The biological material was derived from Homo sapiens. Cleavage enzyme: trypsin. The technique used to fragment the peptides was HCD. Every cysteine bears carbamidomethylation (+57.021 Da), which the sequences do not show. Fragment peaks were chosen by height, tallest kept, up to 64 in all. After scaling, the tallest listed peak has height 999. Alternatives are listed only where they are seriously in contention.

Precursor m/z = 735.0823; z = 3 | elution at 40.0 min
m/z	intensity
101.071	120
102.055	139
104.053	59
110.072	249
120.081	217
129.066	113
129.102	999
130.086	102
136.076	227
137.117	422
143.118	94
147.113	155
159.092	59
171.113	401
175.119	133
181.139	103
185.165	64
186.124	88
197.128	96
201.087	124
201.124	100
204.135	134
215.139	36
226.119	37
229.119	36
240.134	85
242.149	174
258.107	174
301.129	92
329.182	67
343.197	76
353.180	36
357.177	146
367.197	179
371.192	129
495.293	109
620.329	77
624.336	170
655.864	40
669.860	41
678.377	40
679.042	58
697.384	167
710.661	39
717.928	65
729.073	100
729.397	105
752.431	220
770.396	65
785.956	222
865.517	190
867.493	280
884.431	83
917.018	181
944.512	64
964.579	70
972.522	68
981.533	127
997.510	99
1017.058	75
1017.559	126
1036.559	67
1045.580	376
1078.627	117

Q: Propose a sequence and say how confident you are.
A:
1) IGAEVYHNLKNVIKEKYGK (confidence 99%)

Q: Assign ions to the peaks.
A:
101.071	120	internal-GA-CO
102.055	139	immonium E
104.053	59	?
110.072	249	immonium H
120.081	217	?
129.066	113	internal-GA
129.102	999	y_1-H2O
130.086	102	y_1-NH3
136.076	227	immonium Y
137.117	422	?
143.118	94	a_2
147.113	155	y_1
159.092	59	?
171.113	401	b_2
175.119	133	?
181.139	103	?
185.165	64	?
186.124	88	y_2-H2O
197.128	96	?
201.087	124	internal-AE
201.124	100	internal-EV-CO
204.135	134	y_2
215.139	36	?
226.119	37	?
229.119	36	internal-EV
240.134	85	?
242.149	174	b_3
258.107	174	internal-GAE
301.129	92	internal-YH
329.182	67	?
343.197	76	a_4
353.180	36	b_4-H2O
357.177	146	internal-GAEV
367.197	179	y_3
371.192	129	b_4
495.293	109	y_4
620.329	77	b_11^2
624.336	170	y_5
655.864	40	?
669.860	41	b_12^2
678.377	40	y_17^3
679.042	58	?
697.384	167	y_18^3
710.661	39	?
717.928	65	?
729.073	100	precursor-H2O^3
729.397	105	precursor-NH3^3
752.431	220	y_6
770.396	65	b_7
785.956	222	y_13^2
865.517	190	y_7
867.493	280	y_14^2
884.431	83	b_8
917.018	181	y_15^2
944.512	64	?
964.579	70	y_8
972.522	68	y_16-H2O^2
981.533	127	y_16^2
997.510	99	b_9
1017.058	75	y_17^2
1017.559	126	y_17^2 iso1
1036.559	67	y_18-H2O^2
1045.580	376	y_18^2
1078.627	117	y_9